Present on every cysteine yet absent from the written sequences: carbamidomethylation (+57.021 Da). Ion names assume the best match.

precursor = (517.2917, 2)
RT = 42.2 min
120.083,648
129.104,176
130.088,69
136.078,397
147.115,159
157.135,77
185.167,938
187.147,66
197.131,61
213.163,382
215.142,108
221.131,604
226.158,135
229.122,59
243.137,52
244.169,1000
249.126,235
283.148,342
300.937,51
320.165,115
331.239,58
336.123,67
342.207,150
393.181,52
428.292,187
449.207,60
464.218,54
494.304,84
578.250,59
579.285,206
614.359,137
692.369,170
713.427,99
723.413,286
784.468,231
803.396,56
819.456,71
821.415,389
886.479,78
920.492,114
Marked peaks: 147.115 y1+ +K | 244.169 y2+ +P | 579.285 y5+ +GYD | 692.369 y6+ +L | 821.415 y7+ +E | 920.492 y8+ +V | 213.163 b2+ +LV | 342.207 b3+ +E | 129.104 y1-H2O+ | 130.088 y1-NH3+ | 226.158 y2-H2O+ | 803.396 y7-H2O+ | 494.304 b5-H2O+ | 185.167 a2+ | 215.142 int. EL-CO | 229.122 int. VE | 243.137 int. EL | 336.123 int. GYD | 449.207 int. LGYD | 136.078 immonium Y
Best match: LVELGYDPK 0.99
Elemental formula: C48H76N10O15 | Calculated mass: 1032.5492 Da | Precursor error: +19.0 ppm | Explained intensity: 58% | Bonds covered: 6 of 8 | Observed mass: 1032.569 Da
Likely co-fragmented peptide: TFAVGEPIAK (2+), giving 249.126 b2+ | 320.165 b3+ | 331.239 y3+ | 428.292 y4+ | 614.359 y6+ | 713.427 y7+ | 784.468 y8+ | 886.479 b9+

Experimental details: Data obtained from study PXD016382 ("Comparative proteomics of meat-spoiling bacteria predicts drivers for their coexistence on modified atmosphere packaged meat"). Conditions of this sample: material: bacterial cells; medium: meat simulation medium; time: exponential growth phase. The proteins underwent trypsin digestion. Data were collected with HCD fragmentation on Q Exactive HF-X.